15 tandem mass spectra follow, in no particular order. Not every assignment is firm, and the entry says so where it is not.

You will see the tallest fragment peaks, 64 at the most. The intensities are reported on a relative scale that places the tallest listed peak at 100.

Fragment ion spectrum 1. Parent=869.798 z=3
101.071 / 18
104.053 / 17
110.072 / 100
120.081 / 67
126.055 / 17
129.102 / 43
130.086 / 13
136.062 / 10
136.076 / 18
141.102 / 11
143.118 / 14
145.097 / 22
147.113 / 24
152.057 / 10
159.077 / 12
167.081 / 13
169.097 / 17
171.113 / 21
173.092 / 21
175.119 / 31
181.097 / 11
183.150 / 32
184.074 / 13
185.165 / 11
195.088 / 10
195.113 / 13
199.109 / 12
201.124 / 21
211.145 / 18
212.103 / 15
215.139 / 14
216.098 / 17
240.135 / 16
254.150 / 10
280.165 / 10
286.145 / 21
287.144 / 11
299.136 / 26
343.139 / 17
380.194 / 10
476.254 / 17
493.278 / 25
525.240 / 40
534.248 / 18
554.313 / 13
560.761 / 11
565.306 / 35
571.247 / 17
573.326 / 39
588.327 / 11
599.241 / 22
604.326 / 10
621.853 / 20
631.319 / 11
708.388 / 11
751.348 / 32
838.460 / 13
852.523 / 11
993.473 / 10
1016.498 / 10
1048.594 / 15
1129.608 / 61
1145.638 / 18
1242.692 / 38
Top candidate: RTNS[+79.9663]IVSQTAILPPPISTTVTTTK as its M+1 isotope (confidence 0.65); RT[+79.9663]NSIVSQTAILPPPISTTVTTTK as its M+1 isotope (confidence 0.20)
The peaks do not settle the modification site.
Protein match: Chromatin modification-related protein (NCU03461, Q7RWJ4)
Peaks accounted for for the leading candidate: {"Q immonium": 101.071, "y1-H2O": 129.102, "y1-NH3": 130.086, "y1": 147.113, "b9-H2O++": 525.240, "b9++": 534.248, "b5-H3PO4": 554.313, "b10-H2O++": 560.761, "y11++": 573.326, "y12++": 621.853, "b6": 751.348, "y8": 838.460, "y10": 1048.594, "b21++": 1129.608, "y11": 1145.638, "y12": 1242.692}

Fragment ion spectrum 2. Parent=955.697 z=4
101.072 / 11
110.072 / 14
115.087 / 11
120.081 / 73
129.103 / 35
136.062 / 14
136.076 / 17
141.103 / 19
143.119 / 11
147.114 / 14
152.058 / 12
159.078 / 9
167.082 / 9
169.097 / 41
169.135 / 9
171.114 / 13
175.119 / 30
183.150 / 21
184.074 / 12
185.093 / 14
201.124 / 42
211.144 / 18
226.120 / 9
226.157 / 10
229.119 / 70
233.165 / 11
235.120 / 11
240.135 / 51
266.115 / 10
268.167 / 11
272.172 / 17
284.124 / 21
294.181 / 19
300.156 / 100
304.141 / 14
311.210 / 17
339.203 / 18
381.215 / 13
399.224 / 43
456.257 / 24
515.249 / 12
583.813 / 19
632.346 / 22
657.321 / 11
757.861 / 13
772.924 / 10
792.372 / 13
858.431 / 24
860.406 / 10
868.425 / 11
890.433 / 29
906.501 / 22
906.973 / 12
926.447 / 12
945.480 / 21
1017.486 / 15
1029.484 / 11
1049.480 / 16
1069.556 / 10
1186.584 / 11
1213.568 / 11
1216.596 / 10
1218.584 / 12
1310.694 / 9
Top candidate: DLAVVDC[+57.0215]SPLTLPAAVSC[+57.0215]APVS[+79.9663]PHSM[+15.9949]TPSSAFPSPR as its M+2 isotope (confidence 0.80); DLAVVDC[+57.0215]SPLTLPAAVSC[+57.0215]APVSPHSM[+15.9949]T[+79.9663]PSSAFPSPR as its M+2 isotope (confidence 0.05)
The peaks do not settle the modification site.
Protein match: Cell wall proline rich protein (NCU02637, Q7SDA9)
Peaks accounted for for the leading candidate: {"H immonium": 110.072, "F immonium": 120.081, "int PA-CO": 141.103, "int AV-CO": 143.119, "int SA": 159.078, "int SP-H2O": 167.082, "int PA": 169.097, "int AV": 171.114, "y1": 175.119, "int PL-CO": 183.150, "int SP": 185.093, "a2": 201.124, "int PL": 211.144, "b2": 229.119, "int PH": 235.120, "int PAA": 240.135, "int APV": 268.167, "y2": 272.172, "b3": 300.156, "int PAAV": 339.203, "b4-H2O": 381.215, "b4": 399.224, "y4": 456.257, "y10-NH3++": 515.249, "y14++": 757.861, "y15-H3PO4++": 792.372, "y17-H3PO4++": 890.433, "y35++++": 926.447, "y9": 945.480, "y20-H3PO4++": 1049.480, "y12-CH4SO": 1216.596, "y24-H3PO4++": 1218.584}

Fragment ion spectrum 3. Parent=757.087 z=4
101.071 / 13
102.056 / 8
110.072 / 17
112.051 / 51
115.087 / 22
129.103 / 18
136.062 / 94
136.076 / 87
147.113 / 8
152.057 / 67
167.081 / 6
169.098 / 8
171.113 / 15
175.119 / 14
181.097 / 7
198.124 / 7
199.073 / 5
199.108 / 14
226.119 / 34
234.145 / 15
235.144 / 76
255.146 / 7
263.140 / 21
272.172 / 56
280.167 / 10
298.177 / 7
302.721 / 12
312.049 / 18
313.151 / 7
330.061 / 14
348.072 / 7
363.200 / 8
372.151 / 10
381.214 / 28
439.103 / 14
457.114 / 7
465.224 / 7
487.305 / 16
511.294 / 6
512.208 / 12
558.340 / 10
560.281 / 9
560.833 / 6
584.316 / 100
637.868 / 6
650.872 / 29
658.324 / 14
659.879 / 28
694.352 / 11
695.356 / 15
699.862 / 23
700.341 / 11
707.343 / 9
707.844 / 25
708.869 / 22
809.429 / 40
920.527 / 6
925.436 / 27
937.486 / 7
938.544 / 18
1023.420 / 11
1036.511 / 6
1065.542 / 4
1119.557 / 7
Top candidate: YVTSNS[+79.9663]PTS[+79.9663]PTTVQQHAQQPQPSQPR as its M+1 isotope (confidence 0.25); YVTS[+79.9663]NSPTS[+79.9663]PTTVQQHAQQPQPSQPR as its M+1 isotope (confidence 0.05); YVTSNS[+79.9663]PTSPTT[+79.9663]VQQHAQQPQPSQPR as its M+1 isotope (confidence 0.05); YVTS[+79.9663]NS[+79.9663]PTSPTTVQQHAQQPQPSQPR as its M+1 isotope (confidence 0.05)
The peaks do not settle the modification site.
Peaks accounted for for the leading candidate: {"Q immonium": 101.071, "H immonium": 110.072, "Y immonium": 136.076, "y1": 175.119, "a2": 235.144, "y2-NH3": 255.146, "b2": 263.140, "y2": 272.172, "int QPS": 313.151, "int QQHA": 465.224, "y10-NH3++": 560.281, "y5": 584.316, "y7": 809.429, "y8": 937.486, "y9": 1065.542, "y10-NH3": 1119.557}

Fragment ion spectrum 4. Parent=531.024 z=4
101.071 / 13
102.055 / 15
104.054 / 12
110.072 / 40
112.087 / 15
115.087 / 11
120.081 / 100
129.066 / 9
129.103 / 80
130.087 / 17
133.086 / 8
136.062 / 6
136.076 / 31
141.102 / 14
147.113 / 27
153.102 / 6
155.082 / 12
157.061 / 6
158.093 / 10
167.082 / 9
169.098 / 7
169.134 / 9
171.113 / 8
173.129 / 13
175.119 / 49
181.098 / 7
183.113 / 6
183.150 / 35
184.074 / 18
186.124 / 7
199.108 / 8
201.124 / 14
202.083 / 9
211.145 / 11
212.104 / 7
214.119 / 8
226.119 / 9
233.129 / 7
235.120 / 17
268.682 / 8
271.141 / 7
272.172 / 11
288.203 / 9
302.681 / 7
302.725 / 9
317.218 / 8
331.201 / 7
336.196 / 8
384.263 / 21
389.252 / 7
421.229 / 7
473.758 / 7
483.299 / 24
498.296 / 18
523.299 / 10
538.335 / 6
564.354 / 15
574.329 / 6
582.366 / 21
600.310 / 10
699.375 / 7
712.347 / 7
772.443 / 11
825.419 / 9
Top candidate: KVGVPTPINSSTS[+79.9663]PTANGGKK as its M+1 isotope (confidence 0.65); KVGVPTPINS[+79.9663]STSPTANGGKK as its M+1 isotope (confidence 0.05); KVGVPTPINSS[+79.9663]TSPTANGGKK as its M+1 isotope (confidence 0.05)
The peaks do not settle the modification site.
Peaks accounted for for the leading candidate: {"y1-H2O": 129.103, "y1-NH3": 130.087, "y1": 147.113, "b2-NH3": 211.145, "b7-H2O++": 331.201, "b4": 384.263, "y4": 389.252, "y9-H3PO4++": 421.229, "b6-H2O": 564.354, "y6": 574.329, "b6": 582.366, "y8": 772.443}

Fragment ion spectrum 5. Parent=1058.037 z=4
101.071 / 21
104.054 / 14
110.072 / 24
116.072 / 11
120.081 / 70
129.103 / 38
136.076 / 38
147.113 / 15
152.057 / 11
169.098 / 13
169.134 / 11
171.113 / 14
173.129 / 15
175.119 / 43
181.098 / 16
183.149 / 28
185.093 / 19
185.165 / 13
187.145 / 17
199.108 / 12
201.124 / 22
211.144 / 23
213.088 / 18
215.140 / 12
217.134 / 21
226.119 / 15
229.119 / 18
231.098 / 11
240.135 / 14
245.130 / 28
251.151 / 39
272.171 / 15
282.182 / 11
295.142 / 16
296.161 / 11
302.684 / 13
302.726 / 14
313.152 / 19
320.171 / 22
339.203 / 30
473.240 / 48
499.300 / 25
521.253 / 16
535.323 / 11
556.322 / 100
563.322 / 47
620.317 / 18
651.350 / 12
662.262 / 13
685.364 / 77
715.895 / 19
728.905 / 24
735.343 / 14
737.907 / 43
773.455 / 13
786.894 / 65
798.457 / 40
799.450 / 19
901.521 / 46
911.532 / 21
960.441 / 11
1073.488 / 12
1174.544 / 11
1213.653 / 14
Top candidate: KYTGLPLQPSQPIATTELEDPFLDPPTS[+79.9663]AQLIEGPVQR as its M+2 isotope (confidence 0.70); KYTGLPLQPSQPIATTELEDPFLDPPT[+79.9663]SAQLIEGPVQR as its M+2 isotope (confidence 0.15)
The peaks do not settle the modification site.
Protein match: Myosin class II heavy chain (NCU09104, Q7SFP6)
Peaks accounted for for the leading candidate: {"Q immonium": 101.071, "F immonium": 120.081, "Y immonium": 136.076, "int GL": 171.113, "y1": 175.119, "int PT-H2O": 181.098, "int LP-CO": 183.149, "int PS": 185.093, "int PT": 199.108, "int LD-CO": 201.124, "int LP": 211.144, "int DP": 213.088, "int PF-CO": 217.134, "int QP": 226.119, "int LD": 229.119, "int TE": 231.098, "int PF": 245.130, "int PIA": 282.182, "int QPS-H2O": 295.142, "int PPT": 296.161, "int QPS": 313.152, "int PLQ": 339.203, "int DPFL": 473.240, "y4": 499.300, "a5": 535.323, "y5": 556.322, "b5": 563.322, "int PLQPSQ": 651.350, "y6": 685.364, "y14-H3PO4++": 737.907, "b7": 773.455, "y14++": 786.894, "y7": 798.457, "b8": 901.521, "y8": 911.532, "b11": 1213.653}

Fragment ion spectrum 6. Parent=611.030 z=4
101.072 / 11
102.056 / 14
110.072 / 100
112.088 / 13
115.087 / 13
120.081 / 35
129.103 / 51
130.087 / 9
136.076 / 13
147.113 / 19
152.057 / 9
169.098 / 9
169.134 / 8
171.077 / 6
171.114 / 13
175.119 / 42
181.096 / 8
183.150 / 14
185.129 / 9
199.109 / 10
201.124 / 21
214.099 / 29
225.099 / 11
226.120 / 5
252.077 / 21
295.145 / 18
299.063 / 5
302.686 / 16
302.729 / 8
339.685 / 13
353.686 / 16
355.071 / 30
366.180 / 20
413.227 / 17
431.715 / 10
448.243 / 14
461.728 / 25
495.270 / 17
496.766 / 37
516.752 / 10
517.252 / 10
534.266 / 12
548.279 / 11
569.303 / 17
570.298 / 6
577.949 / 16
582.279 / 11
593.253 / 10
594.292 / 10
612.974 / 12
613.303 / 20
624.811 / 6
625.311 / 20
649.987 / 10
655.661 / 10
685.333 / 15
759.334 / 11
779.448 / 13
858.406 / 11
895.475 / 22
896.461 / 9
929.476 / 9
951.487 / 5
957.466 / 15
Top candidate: AREESEGVVHS[+79.9663]VGTPGPHSGSAGR as its M+1 isotope (confidence 0.70); AREESEGVVHSVGT[+79.9663]PGPHSGSAGR as its M+1 isotope (confidence 0.20)
The peaks do not settle the modification site.
Protein match: SGF29 C-terminal domain-containing protein (NCU07174, Q1K5W3)
Peaks accounted for for the leading candidate: {"E immonium": 102.056, "H immonium": 110.072, "R-NH3 immonium": 112.088, "y1": 175.119, "y10++": 461.728, "y6": 534.266, "b11-H3PO4++": 582.279, "y14-H3PO4++": 624.811, "y14-H3PO4++ iso1": 625.311, "b7": 759.334, "b8": 858.406, "a9": 929.476, "b9": 957.466}

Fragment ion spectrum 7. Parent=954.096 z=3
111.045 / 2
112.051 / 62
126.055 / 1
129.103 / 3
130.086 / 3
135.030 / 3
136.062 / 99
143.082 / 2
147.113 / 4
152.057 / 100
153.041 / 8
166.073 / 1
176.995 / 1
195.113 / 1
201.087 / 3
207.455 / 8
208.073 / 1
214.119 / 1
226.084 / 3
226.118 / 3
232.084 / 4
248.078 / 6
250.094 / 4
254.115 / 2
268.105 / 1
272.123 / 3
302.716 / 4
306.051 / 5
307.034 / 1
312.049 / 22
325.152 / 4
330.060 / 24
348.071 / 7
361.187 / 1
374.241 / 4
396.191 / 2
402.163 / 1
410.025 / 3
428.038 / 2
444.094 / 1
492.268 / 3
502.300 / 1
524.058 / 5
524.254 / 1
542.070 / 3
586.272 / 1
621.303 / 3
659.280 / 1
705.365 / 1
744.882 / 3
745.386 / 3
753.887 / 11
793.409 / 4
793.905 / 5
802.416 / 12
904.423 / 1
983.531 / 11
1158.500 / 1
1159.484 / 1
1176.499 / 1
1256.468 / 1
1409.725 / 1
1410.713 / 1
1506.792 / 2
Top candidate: TM[+15.9949]THTATS[+79.9663]NTNPPPSNQPQQQQGGIK as its M+1 isotope (confidence 0.30); TM[+15.9949]THTATSNT[+79.9663]NPPPSNQPQQQQGGIK as its M+1 isotope (confidence 0.25); TM[+15.9949]THTAT[+79.9663]SNTNPPPSNQPQQQQGGIK as its M+1 isotope (confidence 0.20); T[+79.9663]M[+15.9949]THTATSNTNPPPSNQPQQQQGGIK as its M+1 isotope (confidence 0.05)
The peaks do not settle the modification site.
Protein match: non-specific serine/threonine protein kinase (ck-1b, V5IKR9)
Peaks accounted for for the leading candidate: {"y1-H2O": 129.103, "y1-NH3": 130.086, "y1": 147.113, "y4": 374.241, "y9++": 492.268, "y5": 502.300, "b6": 659.280, "y13++": 705.365, "y14-H2O++": 744.882, "y14-NH3++": 745.386, "y14++": 753.887, "y15-H2O++": 793.409, "y15-NH3++": 793.905, "y15++": 802.416, "y9": 983.531, "b11-H3PO4": 1158.500, "b11": 1256.468, "y13": 1409.725}

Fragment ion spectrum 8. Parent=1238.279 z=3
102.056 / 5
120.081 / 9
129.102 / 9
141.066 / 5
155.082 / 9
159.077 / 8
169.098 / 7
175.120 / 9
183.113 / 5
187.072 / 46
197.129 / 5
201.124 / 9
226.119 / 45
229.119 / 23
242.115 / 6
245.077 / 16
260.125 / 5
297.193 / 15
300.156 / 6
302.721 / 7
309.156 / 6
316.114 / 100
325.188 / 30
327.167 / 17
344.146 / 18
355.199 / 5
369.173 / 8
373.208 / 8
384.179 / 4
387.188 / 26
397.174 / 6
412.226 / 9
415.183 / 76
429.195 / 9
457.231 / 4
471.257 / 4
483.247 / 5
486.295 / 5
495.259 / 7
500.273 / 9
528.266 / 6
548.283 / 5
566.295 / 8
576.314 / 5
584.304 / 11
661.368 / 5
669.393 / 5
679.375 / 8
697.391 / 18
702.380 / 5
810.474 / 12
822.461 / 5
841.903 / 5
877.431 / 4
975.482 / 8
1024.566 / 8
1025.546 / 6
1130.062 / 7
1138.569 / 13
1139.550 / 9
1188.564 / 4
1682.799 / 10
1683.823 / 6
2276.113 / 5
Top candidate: ADEVIPGAVSTALLPQTPVAPESESEPS[+79.9663]RPATATNK as its M+2 isotope (confidence 0.35); ADEVIPGAVSTALLPQTPVAPESES[+79.9663]EPSRPATATNK as its M+2 isotope (confidence 0.25); ADEVIPGAVSTALLPQTPVAPES[+79.9663]ESEPSRPATATNK as its M+2 isotope (confidence 0.20)
The peaks do not settle the modification site.
Protein match: ATP-dependent bile acid permease (NCU03591, Q7S770)
Peaks accounted for for the leading candidate: {"E immonium": 102.056, "y1-H2O": 129.102, "a2": 159.077, "b2": 187.072, "int PGA": 226.119, "int STA-H2O": 242.115, "int STA": 260.125, "int PQT-H2O": 309.156, "b3": 316.114, "int PGAV": 325.188, "int PQT": 327.167, "int DEV": 344.146, "int STAL": 373.208, "a4": 387.188, "b4-H2O": 397.174, "b4": 415.183, "int DEVI": 457.231, "a5": 500.273, "b5": 528.266, "y7": 702.380, "y16-H3PO4++": 841.903, "y17-H3PO4++": 877.431, "y19-H3PO4++": 975.482, "y22-H3PO4++": 1138.569, "y16-H3PO4": 1682.799, "y22-H3PO4": 2276.113}

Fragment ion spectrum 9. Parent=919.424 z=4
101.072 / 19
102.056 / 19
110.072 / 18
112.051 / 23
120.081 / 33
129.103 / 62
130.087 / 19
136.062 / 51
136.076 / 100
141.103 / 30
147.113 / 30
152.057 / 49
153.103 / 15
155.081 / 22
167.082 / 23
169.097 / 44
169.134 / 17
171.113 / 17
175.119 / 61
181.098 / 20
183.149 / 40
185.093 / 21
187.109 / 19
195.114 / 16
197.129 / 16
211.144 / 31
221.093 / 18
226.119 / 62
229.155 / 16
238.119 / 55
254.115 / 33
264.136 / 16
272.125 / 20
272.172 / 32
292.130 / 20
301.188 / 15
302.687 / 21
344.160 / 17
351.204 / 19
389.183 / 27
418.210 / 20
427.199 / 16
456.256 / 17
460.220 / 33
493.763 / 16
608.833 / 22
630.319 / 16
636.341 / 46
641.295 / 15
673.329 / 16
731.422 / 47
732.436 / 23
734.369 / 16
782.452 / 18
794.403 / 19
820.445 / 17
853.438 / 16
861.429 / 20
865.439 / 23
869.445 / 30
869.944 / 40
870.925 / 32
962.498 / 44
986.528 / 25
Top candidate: SVYGAYPGPPSPASPMPSSPY[+79.9663]TAGPAGSPAGTPTFGSK as its M+1 isotope (confidence 0.20); SVYGAYPGPPS[+79.9663]PASPMPSSPYTAGPAGSPAGTPTFGSK as its M+1 isotope (confidence 0.15); SVYGAYPGPPSPAS[+79.9663]PMPSSPYTAGPAGSPAGTPTFGSK as its M+1 isotope (confidence 0.15); SVYGAYPGPPSPASPMPSS[+79.9663]PYTAGPAGSPAGTPTFGSK as its M+1 isotope (confidence 0.05)
The peaks do not settle the modification site.
Peaks accounted for for the leading candidate: {"F immonium": 120.081, "y1-H2O": 129.103, "y1-NH3": 130.087, "Y immonium": 136.076, "y1": 147.113, "b2-H2O": 169.097, "b2": 187.109, "int AGP": 226.119, "int PSS-H2O": 254.115, "int PSS": 272.125, "int YGA": 292.130, "b4-H2O": 389.183, "b5-H2O": 460.220, "y6": 636.341, "b6": 641.295, "y8": 794.403, "y9": 865.439, "y10": 962.498}

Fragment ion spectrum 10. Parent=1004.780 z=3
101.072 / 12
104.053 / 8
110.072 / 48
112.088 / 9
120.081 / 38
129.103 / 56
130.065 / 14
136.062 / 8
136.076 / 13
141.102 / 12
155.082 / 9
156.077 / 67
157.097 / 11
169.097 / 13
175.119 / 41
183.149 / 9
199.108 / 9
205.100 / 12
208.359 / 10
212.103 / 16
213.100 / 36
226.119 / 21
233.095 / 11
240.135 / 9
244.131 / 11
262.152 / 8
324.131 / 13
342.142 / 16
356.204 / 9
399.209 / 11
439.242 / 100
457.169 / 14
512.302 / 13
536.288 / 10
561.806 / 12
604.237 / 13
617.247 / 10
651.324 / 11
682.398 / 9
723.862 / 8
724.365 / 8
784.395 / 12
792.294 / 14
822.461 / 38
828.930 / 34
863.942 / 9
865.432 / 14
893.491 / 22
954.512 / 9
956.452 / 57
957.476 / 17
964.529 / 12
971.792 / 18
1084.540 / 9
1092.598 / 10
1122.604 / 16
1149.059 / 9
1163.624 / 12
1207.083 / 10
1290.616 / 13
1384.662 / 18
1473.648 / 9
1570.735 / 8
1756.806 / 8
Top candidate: KDEEDEQQWS[+79.9663]PIRPAEQPTMPTYR as its M+1 isotope (confidence 0.90)
Calculated mass: 3010.3168 Da | Protein match: Dim2-associated protein 1 (dap-1, V5IMT0)
Peaks accounted for: {"Q immonium": 101.072, "M immonium": 104.053, "R-NH3 immonium": 112.088, "Y immonium": 136.076, "y1": 175.119, "b2-H2O": 226.119, "b2": 244.131, "y4": 536.288, "b5": 617.247, "y12++": 723.862, "y12++ iso1": 724.365, "y14++": 828.930, "y7": 865.432, "p-H3PO4+++": 971.792, "y18-H3PO4++": 1084.540, "y19-H3PO4++": 1149.059, "y11": 1290.616}

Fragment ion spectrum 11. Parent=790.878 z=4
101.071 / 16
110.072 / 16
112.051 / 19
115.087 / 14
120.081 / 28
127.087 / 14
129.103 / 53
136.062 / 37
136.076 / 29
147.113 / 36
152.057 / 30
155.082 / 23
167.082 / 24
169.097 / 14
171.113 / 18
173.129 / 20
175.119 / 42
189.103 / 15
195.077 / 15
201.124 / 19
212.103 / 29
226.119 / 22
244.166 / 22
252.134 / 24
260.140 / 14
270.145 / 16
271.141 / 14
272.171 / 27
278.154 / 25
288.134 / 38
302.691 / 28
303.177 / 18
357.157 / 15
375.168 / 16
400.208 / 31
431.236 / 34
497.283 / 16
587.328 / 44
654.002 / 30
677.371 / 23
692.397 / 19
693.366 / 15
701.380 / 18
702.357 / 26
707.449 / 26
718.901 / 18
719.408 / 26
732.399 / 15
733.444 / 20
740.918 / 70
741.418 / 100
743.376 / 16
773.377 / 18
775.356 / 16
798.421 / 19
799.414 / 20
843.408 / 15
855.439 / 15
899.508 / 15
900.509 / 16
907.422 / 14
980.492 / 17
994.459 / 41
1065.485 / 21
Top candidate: LGVN[+0.9840]GVT[+79.9663]SPNGSNSNLRPSSSPTGPNGVQAGR as its M+1 isotope (confidence 0.25); LGVNGVT[+79.9663]SPN[+0.9840]GSNSNLRPSSSPTGPNGVQAGR as its M+1 isotope (confidence 0.20); LGVNGVTS[+79.9663]PNGSNSNLRPSSSPTGPNGVQAGR as its M+2 isotope (confidence 0.10); LGVNGVT[+79.9663]SPNGSNSNLRPSSSPTGPN[+0.9840]GVQAGR as its M+1 isotope (confidence 0.10)
Peaks accounted for for the leading candidate: {"Q immonium": 101.071, "b2": 171.113, "y1": 175.119, "y3": 303.177, "y4": 431.236, "y6": 587.328, "y8": 798.421, "y9": 855.439}

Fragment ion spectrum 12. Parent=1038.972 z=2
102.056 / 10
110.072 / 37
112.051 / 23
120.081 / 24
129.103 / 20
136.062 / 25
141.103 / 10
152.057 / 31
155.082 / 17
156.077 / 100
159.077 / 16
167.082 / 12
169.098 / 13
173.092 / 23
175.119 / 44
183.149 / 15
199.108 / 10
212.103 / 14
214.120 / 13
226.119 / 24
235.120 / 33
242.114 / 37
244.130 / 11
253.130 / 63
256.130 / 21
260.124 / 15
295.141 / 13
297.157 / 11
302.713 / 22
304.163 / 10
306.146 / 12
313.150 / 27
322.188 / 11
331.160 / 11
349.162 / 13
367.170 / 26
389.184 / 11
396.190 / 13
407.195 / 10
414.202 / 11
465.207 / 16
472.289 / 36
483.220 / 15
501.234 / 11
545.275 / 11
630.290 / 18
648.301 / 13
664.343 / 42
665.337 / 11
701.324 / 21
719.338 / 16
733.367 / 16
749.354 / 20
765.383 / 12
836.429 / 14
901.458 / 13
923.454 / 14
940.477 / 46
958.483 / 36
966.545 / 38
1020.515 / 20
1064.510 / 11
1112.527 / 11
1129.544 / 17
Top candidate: SATATSFAIGNGPAS[+79.9663]PTVNPH (confidence 0.99)
Calculated mass: 2075.9313 Da | Protein match: Uncharacterized protein (NCU07238, Q7RWA8)
Peaks accounted for: {"H immonium": 110.072, "F immonium": 120.081, "y1": 156.077, "b2": 159.077, "int GPA": 226.119, "y2-H2O": 235.120, "b3-H2O": 242.114, "int ATA": 244.130, "y2": 253.130, "b3": 260.124, "int SFA": 306.146, "b4-H2O": 313.150, "b4": 331.160, "y3-H2O": 349.162, "y3": 367.170, "int ATSF": 407.195, "b5-H2O": 414.202, "b6-H2O": 501.234, "b7-H2O": 648.301, "y6": 664.343, "b8-H2O": 719.338, "y7-H3PO4": 733.367, "y9-H3PO4": 901.458, "y10-H3PO4": 958.483, "y12-H3PO4": 1129.544}

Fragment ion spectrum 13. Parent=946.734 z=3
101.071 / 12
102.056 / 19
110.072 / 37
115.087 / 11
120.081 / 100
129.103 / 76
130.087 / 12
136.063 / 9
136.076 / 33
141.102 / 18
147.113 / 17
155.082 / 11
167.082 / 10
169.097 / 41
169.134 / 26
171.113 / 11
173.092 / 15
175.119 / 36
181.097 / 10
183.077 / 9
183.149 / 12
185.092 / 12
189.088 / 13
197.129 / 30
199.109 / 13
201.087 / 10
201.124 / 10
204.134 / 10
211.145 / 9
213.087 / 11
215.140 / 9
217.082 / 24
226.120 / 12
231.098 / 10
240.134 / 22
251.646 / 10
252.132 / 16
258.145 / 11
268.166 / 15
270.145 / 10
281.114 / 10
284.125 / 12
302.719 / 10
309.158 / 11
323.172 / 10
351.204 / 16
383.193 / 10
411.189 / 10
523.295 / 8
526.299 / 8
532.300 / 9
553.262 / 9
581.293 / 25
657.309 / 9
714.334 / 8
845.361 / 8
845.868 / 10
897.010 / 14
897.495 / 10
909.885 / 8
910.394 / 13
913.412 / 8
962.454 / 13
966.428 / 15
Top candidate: SEADFEKLEAES[+79.9663]GEEEIMDDNGRR as its M+2 isotope (confidence 0.85)
Calculated mass: 2835.1542 Da | Protein match: Protein YOP1 (NCU05521, V5ILG0)
Peaks accounted for: {"E immonium": 102.056, "F immonium": 120.081, "y1": 175.119, "a2": 189.088, "b2": 217.082, "y4++": 251.646, "y5++": 309.158, "y9++": 553.262, "y6-H2O": 714.334, "y7-H2O": 845.361, "y16-H3PO4++": 909.885, "y16-H3PO4++ iso1": 910.394, "y17-H3PO4++": 966.428}

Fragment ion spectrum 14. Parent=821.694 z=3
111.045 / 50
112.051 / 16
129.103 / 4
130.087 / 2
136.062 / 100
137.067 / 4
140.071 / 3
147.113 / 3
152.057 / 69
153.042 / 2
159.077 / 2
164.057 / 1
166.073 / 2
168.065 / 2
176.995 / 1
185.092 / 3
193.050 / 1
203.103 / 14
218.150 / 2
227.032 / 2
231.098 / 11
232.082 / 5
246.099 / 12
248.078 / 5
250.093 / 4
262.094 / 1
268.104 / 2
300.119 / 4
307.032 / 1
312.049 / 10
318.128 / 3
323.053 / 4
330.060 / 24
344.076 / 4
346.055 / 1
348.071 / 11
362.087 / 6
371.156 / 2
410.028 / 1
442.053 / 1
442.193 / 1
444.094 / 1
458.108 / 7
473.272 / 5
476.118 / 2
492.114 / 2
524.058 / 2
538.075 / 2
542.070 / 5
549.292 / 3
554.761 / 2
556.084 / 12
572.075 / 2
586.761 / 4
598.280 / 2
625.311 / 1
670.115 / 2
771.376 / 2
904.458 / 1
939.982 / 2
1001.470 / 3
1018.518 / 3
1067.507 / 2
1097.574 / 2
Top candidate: TESAAASGRTS[+79.9663]PAPSSGRAS[+79.9663]PSAAK as its M+1 isotope (confidence 0.35); TESAAAS[+79.9663]GRTSPAPSSGRAS[+79.9663]PSAAK as its M+1 isotope (confidence 0.15); TES[+79.9663]AAASGRTSPAPSSGRAS[+79.9663]PSAAK as its M+1 isotope (confidence 0.10); TESAAASGRT[+79.9663]SPAPSSGRAS[+79.9663]PSAAK as its M+1 isotope (confidence 0.05)
The peaks do not settle the modification site.
Peaks accounted for for the leading candidate: {"y1-H2O": 129.103, "y1-NH3": 130.087, "y1": 147.113, "a2": 203.103, "y2": 218.150, "b2": 231.098, "b3-H2O": 300.119, "b3": 318.128, "b4-H2O": 371.156, "b5-H2O": 442.193, "y5": 473.272, "y12-H3PO4++": 549.292, "y12++": 598.280, "b11-H3PO4": 1001.470, "y23-H3PO4++": 1067.507, "y12-H3PO4": 1097.574}

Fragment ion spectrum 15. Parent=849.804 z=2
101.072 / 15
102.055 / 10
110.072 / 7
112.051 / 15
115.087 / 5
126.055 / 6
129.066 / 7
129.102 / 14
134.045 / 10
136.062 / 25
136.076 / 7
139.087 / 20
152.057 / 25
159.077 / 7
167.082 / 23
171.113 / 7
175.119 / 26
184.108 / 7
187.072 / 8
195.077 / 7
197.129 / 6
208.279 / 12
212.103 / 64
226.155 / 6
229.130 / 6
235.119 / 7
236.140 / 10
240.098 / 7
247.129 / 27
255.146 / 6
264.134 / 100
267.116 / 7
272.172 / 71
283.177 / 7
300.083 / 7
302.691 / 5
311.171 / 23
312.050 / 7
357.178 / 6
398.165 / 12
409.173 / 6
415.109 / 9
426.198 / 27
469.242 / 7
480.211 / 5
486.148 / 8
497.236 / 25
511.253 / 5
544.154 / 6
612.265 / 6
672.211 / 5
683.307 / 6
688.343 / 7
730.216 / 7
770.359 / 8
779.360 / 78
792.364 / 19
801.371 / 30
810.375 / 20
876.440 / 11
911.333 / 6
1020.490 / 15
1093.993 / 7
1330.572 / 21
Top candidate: ADPNVDADS[+79.9663]DDEQLD (confidence 0.90)
Calculated mass: 1697.5941 Da | Protein match: U3 small nucleolar ribonucleoprotein Mpp10 (NCU03952, Q7RZB5)
Peaks accounted for: {"Q immonium": 101.072, "E immonium": 102.055, "y1": 134.045, "a2": 159.077, "b2": 187.072, "y2": 247.129, "y3-H2O": 357.178, "b4": 398.165, "a5": 469.242, "b5-NH3": 480.211, "b5": 497.236, "b6": 612.265, "b7": 683.307}

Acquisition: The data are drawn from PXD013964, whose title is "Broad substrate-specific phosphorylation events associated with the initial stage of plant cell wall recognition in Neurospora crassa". The sample was taken from Neurospora crassa. Protease for the digest: trypsin. Mass spectrometer: Q Exactive.